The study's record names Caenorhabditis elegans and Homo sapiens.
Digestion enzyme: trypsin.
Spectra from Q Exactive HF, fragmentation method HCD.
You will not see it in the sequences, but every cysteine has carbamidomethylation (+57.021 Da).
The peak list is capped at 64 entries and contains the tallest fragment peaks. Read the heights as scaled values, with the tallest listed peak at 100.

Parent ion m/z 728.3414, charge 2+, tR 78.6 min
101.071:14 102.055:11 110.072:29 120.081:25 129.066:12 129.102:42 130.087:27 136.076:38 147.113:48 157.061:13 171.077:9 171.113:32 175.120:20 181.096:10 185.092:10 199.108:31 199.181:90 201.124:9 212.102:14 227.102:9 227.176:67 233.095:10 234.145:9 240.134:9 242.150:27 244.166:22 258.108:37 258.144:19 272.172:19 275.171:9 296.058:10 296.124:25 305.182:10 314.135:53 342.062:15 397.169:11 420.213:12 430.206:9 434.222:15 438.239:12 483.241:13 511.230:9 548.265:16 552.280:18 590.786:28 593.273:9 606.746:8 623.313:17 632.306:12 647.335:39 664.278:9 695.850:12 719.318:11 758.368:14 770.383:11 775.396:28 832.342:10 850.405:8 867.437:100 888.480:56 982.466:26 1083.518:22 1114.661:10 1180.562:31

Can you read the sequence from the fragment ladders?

Taking the precursor at m/z 728.3414 with its charge of 2+, we get a neutral mass of 1454.668 Da.

The y-ion series, read from the C-terminus, with a start of 19.018 (water plus a proton):
y1 147.113: +128.095 = K
y2 275.171: +128.058 = Q
y3 438.239: +163.068 = Y
y4 552.280: +114.041 = N
y5 623.313: +71.033 = A
y6 770.383: +147.070 = F
y7 867.437: +97.054 = P
y8 982.466: +115.029 = D
y9 1083.518: +101.052 = T
y10 1180.562: +97.044 = P
The gap from the last y ion to the whole peptide (MH+) is 275.11, which corresponds to a gap, perhaps F + Q, or K + M(+15.99), or M(+15.99) + Q

That gives [gap 275.11]PTDPFANYQK; these steps do not settle the rest.

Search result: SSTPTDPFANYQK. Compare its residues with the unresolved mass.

275.11: SST, 275.112 by calculation
Calculated mass 1454.668 Da; observed 1454.668 Da.

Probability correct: 99%
Ion assignments:
imm(Q): 101.071
imm(F): 120.081
y_1-H2O: 129.102
y_1-NH3: 130.087
imm(Y): 136.076
y_1: 147.113
b_2-H2O: 157.061
b_3-H2O: 258.108
y_2-NH3: 258.144
y_2: 275.171
PTD-H2O internal: 296.124
PTD internal: 314.135
PFAN internal: 430.206
y_7^2: 434.222
y_3: 438.239
y_4: 552.280
y_10^2: 590.786
PFANY internal: 593.273
y_5: 623.313
y_11-H2O^2: 632.306
y_6: 770.383
y_7-NH3: 850.405
y_7: 867.437
y_8: 982.466
y_9: 1083.518
y_10: 1180.562